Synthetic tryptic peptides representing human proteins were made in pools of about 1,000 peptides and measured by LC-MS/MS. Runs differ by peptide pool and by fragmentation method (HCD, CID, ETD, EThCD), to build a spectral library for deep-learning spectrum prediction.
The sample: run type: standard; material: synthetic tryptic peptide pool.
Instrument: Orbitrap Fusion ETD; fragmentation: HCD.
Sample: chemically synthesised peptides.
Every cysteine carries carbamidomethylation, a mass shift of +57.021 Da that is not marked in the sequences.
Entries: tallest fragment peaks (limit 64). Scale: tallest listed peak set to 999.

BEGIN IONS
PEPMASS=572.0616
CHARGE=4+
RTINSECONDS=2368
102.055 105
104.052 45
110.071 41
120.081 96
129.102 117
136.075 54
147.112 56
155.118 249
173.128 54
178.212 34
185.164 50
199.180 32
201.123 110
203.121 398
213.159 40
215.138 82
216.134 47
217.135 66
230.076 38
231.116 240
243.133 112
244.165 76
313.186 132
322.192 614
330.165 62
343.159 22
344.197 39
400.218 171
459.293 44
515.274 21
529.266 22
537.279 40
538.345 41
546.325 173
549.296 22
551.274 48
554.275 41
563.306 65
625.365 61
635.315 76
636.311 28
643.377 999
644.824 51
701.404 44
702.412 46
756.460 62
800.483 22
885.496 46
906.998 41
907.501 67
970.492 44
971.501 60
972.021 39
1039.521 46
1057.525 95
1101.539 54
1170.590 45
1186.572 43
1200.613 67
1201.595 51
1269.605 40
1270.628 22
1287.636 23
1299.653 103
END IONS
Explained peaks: Imm-E = 102.055 | Imm-M = 104.052 | Imm-H = 110.071 | y1-H2O = 129.102 | Imm-Y = 136.075 | y1 = 147.112 | internal SL-CO = 173.128 | internal LV-CO = 185.164 | internal SL = 201.123 | a2 = 203.121 | internal LV = 213.159 | internal LE-CO = 215.138 | internal SK = 216.134 | b2 = 231.116 | internal LE = 243.133 | y2 = 244.165 | y6-H2O++ = 313.186 | y6++ = 322.192 | internal SLE = 330.165 | b3 = 344.197 | internal PSSK = 400.218 | y4 = 459.293 | y5 = 546.325 | b9++ = 551.274 | y6-H2O = 625.365 | b11-H2O++ = 635.315 | y6 = 643.377 | y7 = 756.460 | y8 = 885.496 | y16++ = 906.998 | y16++ isotope = 907.501 | b9 = 1101.539 | b10 = 1200.613 | b11-NH3 = 1270.628 | b11 = 1287.636
Suggested sequence: VMLETYNHLVSLEIPSSKPK
Assignment confidence: 99%
Other candidates: none found
Elemental formula: C103H169N25O31S | Mass error: +1.6 ppm | Intensity explained: 74% | Precursor neutral mass: 2284.217 Da | Residues the ladder does not order: V1-M2, T5-L9, S17-K18